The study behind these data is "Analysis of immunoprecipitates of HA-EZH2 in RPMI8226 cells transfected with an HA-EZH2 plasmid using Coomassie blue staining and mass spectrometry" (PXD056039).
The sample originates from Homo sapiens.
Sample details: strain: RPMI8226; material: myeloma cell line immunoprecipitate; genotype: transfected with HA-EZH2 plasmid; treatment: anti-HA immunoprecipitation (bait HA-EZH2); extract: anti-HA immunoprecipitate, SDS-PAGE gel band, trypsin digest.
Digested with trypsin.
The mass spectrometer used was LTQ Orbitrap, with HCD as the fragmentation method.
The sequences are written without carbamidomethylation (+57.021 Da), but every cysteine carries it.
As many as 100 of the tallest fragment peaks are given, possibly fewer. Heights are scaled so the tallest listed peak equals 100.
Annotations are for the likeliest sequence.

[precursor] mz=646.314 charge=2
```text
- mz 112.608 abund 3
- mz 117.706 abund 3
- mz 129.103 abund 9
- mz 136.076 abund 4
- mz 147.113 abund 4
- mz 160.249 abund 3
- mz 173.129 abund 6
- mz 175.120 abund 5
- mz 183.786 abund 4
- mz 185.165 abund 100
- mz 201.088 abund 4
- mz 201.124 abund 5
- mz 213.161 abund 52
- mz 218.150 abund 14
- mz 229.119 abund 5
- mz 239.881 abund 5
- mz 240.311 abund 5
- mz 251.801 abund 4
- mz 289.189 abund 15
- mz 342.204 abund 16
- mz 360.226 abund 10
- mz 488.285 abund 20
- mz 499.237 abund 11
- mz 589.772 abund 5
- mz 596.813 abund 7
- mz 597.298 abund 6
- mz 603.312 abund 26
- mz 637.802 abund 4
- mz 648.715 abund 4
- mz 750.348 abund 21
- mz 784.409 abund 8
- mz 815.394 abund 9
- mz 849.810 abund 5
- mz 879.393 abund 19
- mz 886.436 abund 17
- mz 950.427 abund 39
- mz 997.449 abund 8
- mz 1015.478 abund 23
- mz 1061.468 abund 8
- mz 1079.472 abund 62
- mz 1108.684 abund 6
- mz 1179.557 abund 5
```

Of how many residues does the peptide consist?
The peptide is 13 residues long.

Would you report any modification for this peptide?
Yes. To report: oxidation on M6.

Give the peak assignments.
185.17 = a2 | 1079.47 = y11 | 213.16 = b2 | 950.43 = y10 | 603.31 = y7 | 1015.48 = y11-CH4SO | 750.35 = y8 | 488.29 = y6 | 879.39 = y9 | 886.44 = y10-CH4SO | 342.20 = b3 | 289.19 = y3 | 218.15 = y2 | 360.23 = y4 | 815.39 = y9-CH4SO | 129.10 = y1-H2O | 1061.47 = y11-H2O | 589.77 = y12++ | 229.12 = int VE | 201.12 = y2-NH3 | 637.80 = p-NH3++ | 201.09 = int EA | 147.11 = y1

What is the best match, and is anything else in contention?
LVEAEM(ox)DGAAAAK - confident